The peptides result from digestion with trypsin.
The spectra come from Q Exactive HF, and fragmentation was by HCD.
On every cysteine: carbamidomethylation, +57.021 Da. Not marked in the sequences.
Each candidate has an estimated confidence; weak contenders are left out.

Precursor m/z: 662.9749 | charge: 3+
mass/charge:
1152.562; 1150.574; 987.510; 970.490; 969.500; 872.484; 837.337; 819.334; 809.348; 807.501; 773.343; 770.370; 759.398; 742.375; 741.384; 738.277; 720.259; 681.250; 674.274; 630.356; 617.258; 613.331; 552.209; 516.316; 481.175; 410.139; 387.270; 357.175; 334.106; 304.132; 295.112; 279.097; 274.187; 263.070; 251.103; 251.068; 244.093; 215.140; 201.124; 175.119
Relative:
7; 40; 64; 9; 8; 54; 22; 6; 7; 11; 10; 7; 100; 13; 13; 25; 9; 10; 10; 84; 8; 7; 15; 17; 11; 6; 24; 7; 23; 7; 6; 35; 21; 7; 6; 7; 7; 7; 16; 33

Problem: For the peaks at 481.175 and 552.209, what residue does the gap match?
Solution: Observed 71.034, residue mass 71.037, matched to alanine (A).

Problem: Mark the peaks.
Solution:
759.398 y6
630.356 y5
987.510 y8
872.484 y7
1150.574 y9
279.097 internal YD
175.119 y1
738.277 b7
387.270 y3
334.106 b3
837.337 b8
274.187 y2
516.316 y4
552.209 b5
741.384 y6-H2O
742.375 y6-NH3
481.175 b4
681.250 b6
773.343 b8-CH4SO
674.274 b7-CH4SO
720.259 b7-H2O
970.490 y8-NH3
969.500 y8-H2O
617.258 b6-CH4SO
263.070 internal DM(ox)
357.175 internal LEN
613.331 y5-NH3
809.348 a8
244.093 internal EN
295.112 internal M(ox)F
251.103 internal YD-CO
819.334 b8-H2O
410.139 internal DM(ox)F

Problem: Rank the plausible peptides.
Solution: ADM(ox)FAEGVYDLENEIVR
Reliability: confident

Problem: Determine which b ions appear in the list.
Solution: b3, b4, b5, b6, b7 and b8.

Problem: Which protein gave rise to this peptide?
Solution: Glutathione transferase (pdam_00021223, A0A3M6TQM7, Pocillopora damicornis), residues 95 to 111; the same sequence is also encoded elsewhere (other genes: 1).

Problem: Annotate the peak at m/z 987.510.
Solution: mz=987.510; ion=y8; description=the last 8 residues (DLENEIVR), charge 1+

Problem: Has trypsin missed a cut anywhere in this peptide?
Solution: No missed sites.